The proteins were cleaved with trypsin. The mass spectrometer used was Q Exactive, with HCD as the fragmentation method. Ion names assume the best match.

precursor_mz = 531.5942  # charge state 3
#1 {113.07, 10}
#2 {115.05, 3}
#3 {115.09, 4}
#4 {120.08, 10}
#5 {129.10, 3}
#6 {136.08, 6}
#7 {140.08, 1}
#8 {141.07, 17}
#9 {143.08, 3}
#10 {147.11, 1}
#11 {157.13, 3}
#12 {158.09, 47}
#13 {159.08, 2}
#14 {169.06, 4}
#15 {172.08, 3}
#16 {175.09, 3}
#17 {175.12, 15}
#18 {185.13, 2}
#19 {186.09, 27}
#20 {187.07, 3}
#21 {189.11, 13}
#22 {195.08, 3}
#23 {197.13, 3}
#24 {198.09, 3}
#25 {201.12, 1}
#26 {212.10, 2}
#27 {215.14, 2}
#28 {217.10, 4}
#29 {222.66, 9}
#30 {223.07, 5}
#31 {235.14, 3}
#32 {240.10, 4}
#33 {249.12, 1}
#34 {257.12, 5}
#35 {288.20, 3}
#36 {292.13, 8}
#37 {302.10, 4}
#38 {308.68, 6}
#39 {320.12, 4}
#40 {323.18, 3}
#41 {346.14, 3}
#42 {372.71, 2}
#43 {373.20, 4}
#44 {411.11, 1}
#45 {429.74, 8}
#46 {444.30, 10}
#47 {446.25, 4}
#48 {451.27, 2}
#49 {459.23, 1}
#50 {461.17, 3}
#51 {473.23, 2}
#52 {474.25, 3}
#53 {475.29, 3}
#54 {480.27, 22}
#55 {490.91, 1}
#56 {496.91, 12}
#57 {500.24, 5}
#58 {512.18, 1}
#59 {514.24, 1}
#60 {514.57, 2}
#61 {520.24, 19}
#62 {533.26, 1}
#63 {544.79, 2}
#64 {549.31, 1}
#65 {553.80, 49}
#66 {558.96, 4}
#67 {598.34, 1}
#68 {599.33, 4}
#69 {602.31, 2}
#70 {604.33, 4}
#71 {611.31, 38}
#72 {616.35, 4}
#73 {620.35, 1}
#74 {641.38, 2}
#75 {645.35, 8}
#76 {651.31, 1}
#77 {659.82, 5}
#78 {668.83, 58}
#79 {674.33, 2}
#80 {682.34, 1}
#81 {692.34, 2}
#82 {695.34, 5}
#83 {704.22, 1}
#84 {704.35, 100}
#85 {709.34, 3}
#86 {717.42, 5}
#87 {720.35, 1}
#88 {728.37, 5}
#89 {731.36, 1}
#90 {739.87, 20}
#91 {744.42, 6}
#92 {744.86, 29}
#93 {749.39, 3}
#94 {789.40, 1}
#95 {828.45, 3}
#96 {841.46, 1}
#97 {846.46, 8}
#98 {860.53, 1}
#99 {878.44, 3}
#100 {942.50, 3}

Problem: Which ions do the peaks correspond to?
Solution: 175.12 y1 | 444.30 y3 | 222.66 y3(2+) | 616.35 y5 | 308.68 y5(2+) | 373.20 y6(2+) | 429.74 y7(2+) | 480.27 y8(2+) | 553.80 y9(2+) | 611.31 y10(2+) | 668.83 y11(2+) | 704.35 y12(2+) | 739.87 y13(2+) | 186.09 b2 | 257.12 b3 | 598.34 y5-H2O | 599.33 y5-NH3 | 728.37 y6-NH3 | 841.46 y7-NH3 | 942.50 y8-NH3 | 544.79 y9-H2O(2+) | 602.31 y10-H2O(2+) | 659.82 y11-H2O(2+) | 695.34 y12-H2O(2+) | 169.06 b2-NH3 | 240.10 b3-NH3 | 158.09 a2 | 115.09 int. AA-CO | 143.08 int. AA | 159.08 int. AD-CO | 187.07 int. AD | 197.13 int. TL-H2O | 215.14 int. TL | 249.12 int. FT | 302.10 int. ADD | 120.08 Imm-F

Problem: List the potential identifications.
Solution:
1) NAADDFTLEGDLRR	99%

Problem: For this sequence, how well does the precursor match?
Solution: Theoretical m/z 531.5936; mass error +1.1 ppm.

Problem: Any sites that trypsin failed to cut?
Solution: 1 missed: after R13.